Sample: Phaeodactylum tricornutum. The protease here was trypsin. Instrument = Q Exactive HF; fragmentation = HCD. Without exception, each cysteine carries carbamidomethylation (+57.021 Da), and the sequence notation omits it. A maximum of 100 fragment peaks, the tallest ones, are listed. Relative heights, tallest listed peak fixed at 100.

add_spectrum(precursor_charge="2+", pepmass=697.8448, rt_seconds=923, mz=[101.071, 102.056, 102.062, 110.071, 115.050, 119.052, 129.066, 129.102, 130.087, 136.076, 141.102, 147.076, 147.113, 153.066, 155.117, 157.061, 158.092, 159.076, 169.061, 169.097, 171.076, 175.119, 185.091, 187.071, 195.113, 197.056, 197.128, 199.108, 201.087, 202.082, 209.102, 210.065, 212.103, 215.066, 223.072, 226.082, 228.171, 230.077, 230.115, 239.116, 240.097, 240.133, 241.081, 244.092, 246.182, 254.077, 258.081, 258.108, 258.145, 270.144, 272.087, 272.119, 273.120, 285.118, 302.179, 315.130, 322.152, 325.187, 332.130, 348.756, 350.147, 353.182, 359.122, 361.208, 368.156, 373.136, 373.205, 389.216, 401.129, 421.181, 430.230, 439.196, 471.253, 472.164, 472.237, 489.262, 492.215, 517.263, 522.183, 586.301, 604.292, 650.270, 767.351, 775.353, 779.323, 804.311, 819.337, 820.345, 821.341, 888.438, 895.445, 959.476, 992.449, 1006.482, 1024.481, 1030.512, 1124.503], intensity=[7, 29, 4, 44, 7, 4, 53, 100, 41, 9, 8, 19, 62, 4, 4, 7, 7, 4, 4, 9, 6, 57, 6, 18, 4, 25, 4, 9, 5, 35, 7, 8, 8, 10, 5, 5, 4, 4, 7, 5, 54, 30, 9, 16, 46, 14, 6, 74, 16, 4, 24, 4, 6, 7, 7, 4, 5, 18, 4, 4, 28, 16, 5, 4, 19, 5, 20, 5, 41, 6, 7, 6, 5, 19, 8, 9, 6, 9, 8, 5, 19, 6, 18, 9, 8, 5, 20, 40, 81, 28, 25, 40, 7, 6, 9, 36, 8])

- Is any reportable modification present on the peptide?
  The answer is no.

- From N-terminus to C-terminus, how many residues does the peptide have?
  11 residues long.

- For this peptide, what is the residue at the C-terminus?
  It is lysine (K).

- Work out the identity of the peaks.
  147.113: y1 +K | 246.182: y2 +V | 361.208: y3 +D | 489.262: y4 +Q | 604.292: y5 +D | 767.351: y6 +Y | 895.445: y7 +K | 1024.481: y8 +E | 258.108: b2 +EQ | 129.102: y1-H2O | 130.087: y1-NH3 | 228.171: y2-H2O | 471.253: y4-H2O | 472.237: y4-NH3 | 1006.482: y8-H2O | 240.097: b2-H2O | 241.081: b2-NH3 | 353.182: b3-H2O | 102.056: a1 | 230.115: a2 | 359.122: internal DQD | 522.183: internal YDQD | 101.071: immonium Q | 136.076: immonium Y

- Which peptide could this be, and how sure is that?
    EQIEKYDQDVK	very strong

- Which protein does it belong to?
  ATP synthase subunit alpha, chloroplastic (atpA, A0T0F1), residues 15 to 25.